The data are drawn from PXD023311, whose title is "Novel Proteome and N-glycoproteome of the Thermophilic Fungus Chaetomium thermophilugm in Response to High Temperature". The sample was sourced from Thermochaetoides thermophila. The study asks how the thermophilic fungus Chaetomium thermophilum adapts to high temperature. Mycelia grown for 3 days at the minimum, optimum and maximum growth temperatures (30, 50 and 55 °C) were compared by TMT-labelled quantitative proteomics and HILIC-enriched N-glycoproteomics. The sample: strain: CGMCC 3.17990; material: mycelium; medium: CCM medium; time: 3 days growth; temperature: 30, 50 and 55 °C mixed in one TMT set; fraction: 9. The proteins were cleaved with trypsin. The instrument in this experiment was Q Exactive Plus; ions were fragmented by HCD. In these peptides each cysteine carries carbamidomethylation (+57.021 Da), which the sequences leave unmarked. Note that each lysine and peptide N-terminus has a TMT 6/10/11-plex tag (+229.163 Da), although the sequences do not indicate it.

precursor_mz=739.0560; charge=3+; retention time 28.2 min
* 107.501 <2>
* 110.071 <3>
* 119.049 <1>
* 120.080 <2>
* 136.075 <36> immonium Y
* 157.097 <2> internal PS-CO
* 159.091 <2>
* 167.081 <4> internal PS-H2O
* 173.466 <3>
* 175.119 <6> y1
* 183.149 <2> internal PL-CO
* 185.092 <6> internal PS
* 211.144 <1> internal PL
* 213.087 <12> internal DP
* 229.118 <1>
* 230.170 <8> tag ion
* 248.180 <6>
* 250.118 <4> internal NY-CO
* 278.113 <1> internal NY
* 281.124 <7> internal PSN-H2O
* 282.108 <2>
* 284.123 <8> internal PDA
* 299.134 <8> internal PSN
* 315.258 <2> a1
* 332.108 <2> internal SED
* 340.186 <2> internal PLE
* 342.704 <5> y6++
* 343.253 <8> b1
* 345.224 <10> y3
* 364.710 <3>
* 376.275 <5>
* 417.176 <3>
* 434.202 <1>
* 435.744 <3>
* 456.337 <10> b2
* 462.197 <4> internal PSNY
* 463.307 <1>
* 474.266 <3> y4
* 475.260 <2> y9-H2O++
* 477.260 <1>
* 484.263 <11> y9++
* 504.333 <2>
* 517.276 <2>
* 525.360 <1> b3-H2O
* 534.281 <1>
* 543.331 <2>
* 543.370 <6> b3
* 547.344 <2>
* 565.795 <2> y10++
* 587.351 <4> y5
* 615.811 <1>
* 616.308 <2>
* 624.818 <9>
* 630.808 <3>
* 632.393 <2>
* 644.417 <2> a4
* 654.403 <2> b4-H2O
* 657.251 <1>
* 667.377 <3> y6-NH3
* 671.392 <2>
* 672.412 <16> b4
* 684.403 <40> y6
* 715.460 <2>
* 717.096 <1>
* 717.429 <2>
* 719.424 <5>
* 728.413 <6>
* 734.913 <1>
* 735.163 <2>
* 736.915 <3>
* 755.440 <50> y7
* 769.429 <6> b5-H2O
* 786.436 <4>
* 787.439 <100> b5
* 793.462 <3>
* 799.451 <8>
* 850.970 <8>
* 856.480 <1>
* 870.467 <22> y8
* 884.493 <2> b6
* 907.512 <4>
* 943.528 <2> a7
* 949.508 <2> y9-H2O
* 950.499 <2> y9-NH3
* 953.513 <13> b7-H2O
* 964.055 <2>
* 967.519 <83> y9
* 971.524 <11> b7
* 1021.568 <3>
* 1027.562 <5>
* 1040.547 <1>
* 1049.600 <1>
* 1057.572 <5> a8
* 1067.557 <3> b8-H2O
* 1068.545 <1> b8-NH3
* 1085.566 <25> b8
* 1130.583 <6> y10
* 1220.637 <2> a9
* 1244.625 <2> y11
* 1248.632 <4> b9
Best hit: LLSEDPSNYPDAPLEGIR - 90%
Modified residues: only the fixed ones; Intensity explained: 81%; Source protein: Putative oxysterol binding protein (CTHT_0051110, G0SDA8); Location: 1073-1090; Species: Chaetomium thermophilum; Observed mass: 2214.146 Da; Order not fixed by the main ion series: G16-I17